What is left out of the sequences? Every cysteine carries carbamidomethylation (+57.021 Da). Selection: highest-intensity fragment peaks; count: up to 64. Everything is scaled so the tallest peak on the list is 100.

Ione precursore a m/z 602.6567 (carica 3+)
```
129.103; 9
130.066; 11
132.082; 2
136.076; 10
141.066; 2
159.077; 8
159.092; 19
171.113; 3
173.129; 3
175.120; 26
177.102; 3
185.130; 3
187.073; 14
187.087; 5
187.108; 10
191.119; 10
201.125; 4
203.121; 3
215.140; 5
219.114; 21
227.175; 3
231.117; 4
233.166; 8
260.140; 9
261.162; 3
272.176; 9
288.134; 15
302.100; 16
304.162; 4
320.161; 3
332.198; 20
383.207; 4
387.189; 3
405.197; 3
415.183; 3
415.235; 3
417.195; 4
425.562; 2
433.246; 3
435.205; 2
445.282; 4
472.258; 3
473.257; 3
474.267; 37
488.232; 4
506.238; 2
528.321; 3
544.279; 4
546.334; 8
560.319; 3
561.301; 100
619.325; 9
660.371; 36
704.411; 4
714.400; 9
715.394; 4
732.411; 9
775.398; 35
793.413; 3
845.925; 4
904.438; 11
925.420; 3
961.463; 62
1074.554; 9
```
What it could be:
1) FALITWIGEN[+0.9840]VSGLQ[+0.9840]R (0.99)
Calculated mass: 1804.9360 Da
From protein: Coactosin-like protein (COTL1, Q14019)
Taxon: Homo sapiens
Precursor neutral mass: 1804.948 Da
Residues the ladder does not order: F1-A2, G13-L14
Marked peaks:
- 561.30: y(5)
- 961.46: y(9)
- 474.27: y(4)
- 660.37: y(6)
- 775.40: y(7)
- 175.12: y(1)
- 219.11: b(2)
- 332.20: b(3)
- 159.09: Imm-W
- 302.10: internal-GEN[+0.9840]
- 288.13: internal-TW
- 187.07: internal-GE
- 904.44: y(8)
- 191.12: a(2)
- 187.11: internal-VS
- 714.40: b(6)-H2O
- 732.41: b(6)
- 1074.55: y(10)
- 260.14: internal-TW-CO
- 159.08: internal-GE-CO
- 546.33: b(5)
- 215.14: internal-IT
- 304.16: y(2)
- 544.28: y(5)-NH3
- 704.41: a(6)
- 445.28: b(4)
- 528.32: b(5)-H2O
- 415.18: internal-IGEN[+0.9840]
- 185.13: internal-AL
- 227.18: internal-LI
- 387.19: internal-SGLQ[+0.9840]
- 171.11: internal-IG

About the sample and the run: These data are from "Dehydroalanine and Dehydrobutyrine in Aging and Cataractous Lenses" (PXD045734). Biological source: Homo sapiens. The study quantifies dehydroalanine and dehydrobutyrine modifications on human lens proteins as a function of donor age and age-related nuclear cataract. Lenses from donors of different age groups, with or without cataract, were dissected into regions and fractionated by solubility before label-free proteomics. Conditions of this sample: material: lens fiber cells; extract: urea-insoluble fraction; lens region: inner nucleus. Cleavage enzyme: trypsin. Instrument: Q Exactive; fragmentation: HCD.